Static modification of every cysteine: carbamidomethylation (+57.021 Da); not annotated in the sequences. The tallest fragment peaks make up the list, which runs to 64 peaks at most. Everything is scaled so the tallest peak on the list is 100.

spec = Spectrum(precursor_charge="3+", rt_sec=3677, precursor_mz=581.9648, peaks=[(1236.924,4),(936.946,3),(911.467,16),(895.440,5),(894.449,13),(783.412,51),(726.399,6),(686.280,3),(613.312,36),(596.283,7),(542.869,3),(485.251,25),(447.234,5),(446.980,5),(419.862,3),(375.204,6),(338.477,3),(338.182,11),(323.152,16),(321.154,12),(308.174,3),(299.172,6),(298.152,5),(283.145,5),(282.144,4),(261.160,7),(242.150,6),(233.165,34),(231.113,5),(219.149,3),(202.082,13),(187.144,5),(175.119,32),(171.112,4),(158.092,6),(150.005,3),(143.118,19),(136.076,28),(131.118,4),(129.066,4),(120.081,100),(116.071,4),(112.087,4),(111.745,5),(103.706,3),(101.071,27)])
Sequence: FLNSNSGLQGLQFYR (confident, 99%)
Modified residues: none
Theoretical neutral mass: 1742.8740 Da
Precursor mass error: -0.8 ppm
Cleavages seen: 9 of 14
Protein: Mucin-4 (MUC4, Q99102)
Fragment matches: [(175.119, "y1"), (338.182, "y2"), (485.251, "y3"), (613.312, "y4"), (726.399, "y5"), (783.412, "y6"), (911.467, "y7"), (261.160, "b2"), (375.204, "b3"), (158.092, "y1-17"), (321.154, "y2-17"), (596.283, "y4-17"), (894.449, "y7-17"), (233.165, "a2"), (143.118, "int. GL-28"), (171.112, "int. GL"), (202.082, "int. NS"), (242.150, "int. LQ"), (299.172, "int. GLQ"), (101.071, "immonium Q"), (112.087, "immonium R-17"), (120.081, "immonium F"), (136.076, "immonium Y")]

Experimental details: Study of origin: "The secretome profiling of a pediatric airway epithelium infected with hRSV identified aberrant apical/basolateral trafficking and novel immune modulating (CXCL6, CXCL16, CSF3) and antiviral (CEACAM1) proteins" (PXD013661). The sample derives from Homo sapiens. The peptides result from digestion with trypsin. Tandem mass spectra were obtained on Q Exactive by means of HCD fragmentation.